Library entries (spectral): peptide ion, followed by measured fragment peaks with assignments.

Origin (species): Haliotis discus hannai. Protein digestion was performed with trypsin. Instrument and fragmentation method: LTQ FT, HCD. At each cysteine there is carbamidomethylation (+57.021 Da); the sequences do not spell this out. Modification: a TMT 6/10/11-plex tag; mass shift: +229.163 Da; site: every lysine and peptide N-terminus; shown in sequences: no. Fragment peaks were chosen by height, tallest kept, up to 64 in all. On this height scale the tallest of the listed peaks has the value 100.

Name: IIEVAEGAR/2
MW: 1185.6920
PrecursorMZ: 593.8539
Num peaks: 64
120.081 8
136.076 7
158.092 19 y1-NH3+
173.150 8
175.119 66 y1+
176.159 5
179.090 10
186.153 6
188.160 6
197.101 5
201.087 5
229.129 5 y2-NH3+
230.170 100 cleaved tag
243.134 5
247.196 4
248.180 16
273.212 5
285.009 7
286.150 8 y3-NH3+
301.843 7
303.177 28 y3+
315.259 24 a1+
343.254 24 b1+
345.197 14
367.179 11
376.275 32
433.297 5
447.312 4
456.338 10 b2+
458.281 5
487.306 5
492.257 6
504.333 5
506.253 6
515.258 25
530.350 6
545.312 4
563.292 24
584.302 9
584.800 14
585.380 26 b3+
586.340 6
591.366 6
602.324 14 y6+
604.328 5
655.360 4
684.448 18 b4+
729.433 5
731.366 6 y7+
755.486 15 b5+
781.389 6
802.413 14
819.440 5
844.451 21 y8+
854.460 4
884.528 9 b6+
941.550 8 b7+
957.536 8
968.450 7
970.457 5
983.504 8
1014.556 9
1028.572 6
1031.582 61
Assignment confidence: 99%

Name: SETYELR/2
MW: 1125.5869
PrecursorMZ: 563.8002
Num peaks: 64
136.076 28 imm(Y)
156.113 11
158.092 19 y1-NH3+
173.149 6
175.119 72 y1+
176.159 6
186.152 6
188.160 10
216.314 11
216.322 11
216.391 7
230.170 92 cleaved tag
248.180 22
271.176 17 y2-NH3+
273.212 8
288.203 100 y2+
293.113 5 int. YE
301.207 9
301.243 4
301.842 4
317.202 18 b1+
329.238 5
345.197 6
376.275 28
382.209 4
388.239 5
404.233 4
418.250 7 a2+
432.229 11
446.244 18 b2+
463.307 20
464.271 10
487.307 4
503.265 5
519.296 9 a3+
529.281 8 b3-H2O+
547.292 44 b3+
554.795 4 precursor-H2O++
567.298 4
574.338 7
580.309 4 y4+
591.365 5
595.291 8
627.281 4
640.386 5
681.355 14 y5+
682.360 22 a4+
692.344 7 b4-H2O+
710.354 33 b4+
730.409 5
810.396 5 y6+
811.402 24 a5+
839.397 56 b5+
897.427 8
951.441 6
953.469 4
954.452 4
967.488 4
968.470 28
968.560 6
969.470 34
969.559 7
970.485 11
971.477 29
Assignment confidence: 99%